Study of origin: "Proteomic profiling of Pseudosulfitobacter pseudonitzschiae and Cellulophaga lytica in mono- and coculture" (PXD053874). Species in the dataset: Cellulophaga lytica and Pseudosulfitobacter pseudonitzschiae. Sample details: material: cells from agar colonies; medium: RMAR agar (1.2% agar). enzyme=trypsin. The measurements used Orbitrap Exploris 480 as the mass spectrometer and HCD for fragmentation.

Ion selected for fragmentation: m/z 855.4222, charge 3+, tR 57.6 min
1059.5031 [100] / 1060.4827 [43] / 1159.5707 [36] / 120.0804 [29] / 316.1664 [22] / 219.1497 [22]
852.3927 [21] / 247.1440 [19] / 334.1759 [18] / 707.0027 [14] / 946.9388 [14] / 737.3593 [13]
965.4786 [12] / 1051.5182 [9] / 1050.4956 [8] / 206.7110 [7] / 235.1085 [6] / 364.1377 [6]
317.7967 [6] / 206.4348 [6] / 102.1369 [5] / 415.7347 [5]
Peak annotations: {"Imm-F": 120.08, "a2": 219.15, "b2": 247.14, "b3-H2O": 316.17, "b3": 334.18, "y7": 737.36, "y8": 852.39, "y17²⁺": 946.94, "y9": 965.48, "y19-H2O²⁺": 1050.50, "y19²⁺": 1059.50, "y21²⁺": 1159.57}
Rank 1: FVSLPQALEMVNTFLDTEFAGGR with a sodium ion in place of a proton (+21.982 Da) (unlocalised) - 0.40
Neutral mass: 2563.245 Da